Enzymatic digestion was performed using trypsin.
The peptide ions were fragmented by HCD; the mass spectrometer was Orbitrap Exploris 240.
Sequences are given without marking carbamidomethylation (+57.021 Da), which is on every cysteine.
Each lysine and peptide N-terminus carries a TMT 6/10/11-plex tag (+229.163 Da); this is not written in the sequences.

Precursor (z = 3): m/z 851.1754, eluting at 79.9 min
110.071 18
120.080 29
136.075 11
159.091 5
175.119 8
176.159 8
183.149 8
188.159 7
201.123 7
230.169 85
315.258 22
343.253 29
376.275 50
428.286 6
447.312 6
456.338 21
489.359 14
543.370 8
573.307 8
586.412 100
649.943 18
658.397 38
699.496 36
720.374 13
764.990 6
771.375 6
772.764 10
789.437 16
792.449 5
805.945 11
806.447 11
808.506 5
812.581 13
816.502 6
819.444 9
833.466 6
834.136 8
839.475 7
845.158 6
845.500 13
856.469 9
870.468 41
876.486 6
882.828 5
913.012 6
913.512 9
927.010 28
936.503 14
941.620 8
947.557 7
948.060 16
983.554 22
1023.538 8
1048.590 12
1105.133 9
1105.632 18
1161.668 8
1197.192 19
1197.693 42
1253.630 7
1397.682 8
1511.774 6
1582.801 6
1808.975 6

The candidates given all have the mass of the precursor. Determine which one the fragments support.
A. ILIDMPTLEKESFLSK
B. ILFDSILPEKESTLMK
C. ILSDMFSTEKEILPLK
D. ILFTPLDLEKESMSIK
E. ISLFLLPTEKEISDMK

Answer: C
Match counts for b and y ions: 5 for A, 5 for B, 24 for C, 6 for D and 4 for E.

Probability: 99%
Peak annotations:
120.080 → immonium F
201.123 → int LS
230.169 → cleaved tag
315.258 → a(1)
343.253 → b(1)
376.275 → y(1)
456.338 → b(2)
489.359 → y(2)
543.370 → b(3)
586.412 → y(3)
649.943 → y(7)^2
658.397 → b(4)
699.496 → y(4)
764.990 → y(9)^2
789.437 → b(5)
805.945 → b(10)^2
806.447 → b(10)^2 13C
808.506 → y(10)^2
812.581 → y(5)
845.500 → p-NH3^3
870.468 → b(11)^2
927.010 → b(12)^2
936.503 → b(6)
941.620 → y(6)
947.557 → y(12)^2
948.060 → y(12)^2 13C
983.554 → b(13)^2
1023.538 → b(7)
1048.590 → y(14)^2
1105.133 → y(15)^2
1105.632 → y(15)^2 13C
1253.630 → b(9)